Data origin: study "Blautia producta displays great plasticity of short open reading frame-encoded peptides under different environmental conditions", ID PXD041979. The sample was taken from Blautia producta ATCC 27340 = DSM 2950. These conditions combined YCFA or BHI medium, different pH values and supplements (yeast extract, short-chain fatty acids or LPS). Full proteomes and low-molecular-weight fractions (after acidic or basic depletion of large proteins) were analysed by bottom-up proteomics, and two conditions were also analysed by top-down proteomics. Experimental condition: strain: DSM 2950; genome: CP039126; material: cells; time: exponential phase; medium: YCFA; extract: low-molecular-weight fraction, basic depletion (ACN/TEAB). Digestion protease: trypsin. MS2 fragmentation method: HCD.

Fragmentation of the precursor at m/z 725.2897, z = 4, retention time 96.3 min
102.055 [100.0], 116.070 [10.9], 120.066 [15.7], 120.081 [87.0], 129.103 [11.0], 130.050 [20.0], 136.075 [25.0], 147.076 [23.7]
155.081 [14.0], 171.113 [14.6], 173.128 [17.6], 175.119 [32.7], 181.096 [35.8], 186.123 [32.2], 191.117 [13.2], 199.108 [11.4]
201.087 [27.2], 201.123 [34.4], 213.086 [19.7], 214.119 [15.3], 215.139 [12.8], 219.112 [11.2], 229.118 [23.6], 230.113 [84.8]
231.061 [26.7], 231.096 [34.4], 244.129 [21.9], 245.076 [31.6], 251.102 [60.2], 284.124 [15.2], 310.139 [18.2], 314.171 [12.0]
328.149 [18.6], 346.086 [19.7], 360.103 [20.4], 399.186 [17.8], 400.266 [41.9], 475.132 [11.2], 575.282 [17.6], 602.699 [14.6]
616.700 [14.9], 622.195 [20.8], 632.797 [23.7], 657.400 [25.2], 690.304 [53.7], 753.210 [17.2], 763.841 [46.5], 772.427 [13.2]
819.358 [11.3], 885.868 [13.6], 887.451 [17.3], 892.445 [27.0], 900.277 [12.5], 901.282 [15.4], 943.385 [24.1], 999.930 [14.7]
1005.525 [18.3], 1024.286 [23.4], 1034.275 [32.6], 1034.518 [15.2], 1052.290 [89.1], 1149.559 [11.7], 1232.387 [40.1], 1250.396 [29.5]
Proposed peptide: DYDDDEFLDDEFDDDFDDEKPKR
Assignment confidence: 99%
Mods: none; Cleavages seen: 14 of 22; Protein: Cell division protein SepF (sepF, A0ABX6J765); Protein positions: 16-38; Organism: Blautia producta; Measured neutral mass: 2897.130 Da; Order not fixed by the main ion series: D1-E6, D10-E11, E19-K20, P21-K22
Assignments: 102.055 (Imm-E); 120.081 (Imm-F); 136.075 (Imm-Y); 175.119 (y1); 251.102 (a2); 346.086 (internal DDD); 360.103 (internal DDE); 400.266 (y3); 475.132 (internal DDDE); 575.282 (y9^2); 632.797 (y10^2); 657.400 (y5); 690.304 (y11^2); 753.210 (b6); 763.841 (y12^2); 772.427 (y6); 819.358 (y13-H2O^2); 885.868 (y14^2); 887.451 (y7); 900.277 (b7); 943.385 (y15^2); 999.930 (y16^2); 1034.518 (y8); 1149.559 (y9)